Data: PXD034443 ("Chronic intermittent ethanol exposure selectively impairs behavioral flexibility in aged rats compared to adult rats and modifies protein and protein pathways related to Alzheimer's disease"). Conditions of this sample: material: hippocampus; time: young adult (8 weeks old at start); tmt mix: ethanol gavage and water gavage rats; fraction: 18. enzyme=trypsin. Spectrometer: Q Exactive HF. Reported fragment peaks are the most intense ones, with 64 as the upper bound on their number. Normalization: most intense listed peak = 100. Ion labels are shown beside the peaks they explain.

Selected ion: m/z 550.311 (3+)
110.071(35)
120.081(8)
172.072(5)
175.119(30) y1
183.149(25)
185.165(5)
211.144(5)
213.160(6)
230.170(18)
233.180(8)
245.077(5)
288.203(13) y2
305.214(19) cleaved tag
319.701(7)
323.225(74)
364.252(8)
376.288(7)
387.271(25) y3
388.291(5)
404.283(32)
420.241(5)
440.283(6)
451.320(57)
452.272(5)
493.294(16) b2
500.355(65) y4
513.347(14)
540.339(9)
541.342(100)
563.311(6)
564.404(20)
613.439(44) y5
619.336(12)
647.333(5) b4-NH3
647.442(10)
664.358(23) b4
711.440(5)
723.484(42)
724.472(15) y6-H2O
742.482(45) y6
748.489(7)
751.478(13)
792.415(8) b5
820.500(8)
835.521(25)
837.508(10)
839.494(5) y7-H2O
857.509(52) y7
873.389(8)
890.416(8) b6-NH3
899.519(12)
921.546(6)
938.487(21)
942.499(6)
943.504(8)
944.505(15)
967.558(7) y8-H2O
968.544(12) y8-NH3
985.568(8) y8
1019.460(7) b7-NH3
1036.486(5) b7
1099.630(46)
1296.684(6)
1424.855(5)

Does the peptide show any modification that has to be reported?
Yep: a TMTpro tag on the N-terminus.

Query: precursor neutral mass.
1647.911 Da, found by subtracting 1.00728 from the m/z and multiplying the difference by 3.

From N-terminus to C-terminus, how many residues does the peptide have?
It has 12 residues.

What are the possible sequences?
(tmtpro)-TSGNQDEILVIR - 0.99

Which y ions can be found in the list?
y1, y2, y3, y4, y5, y6, y7 and y8.

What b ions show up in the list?
b2, b4, b5 and b7.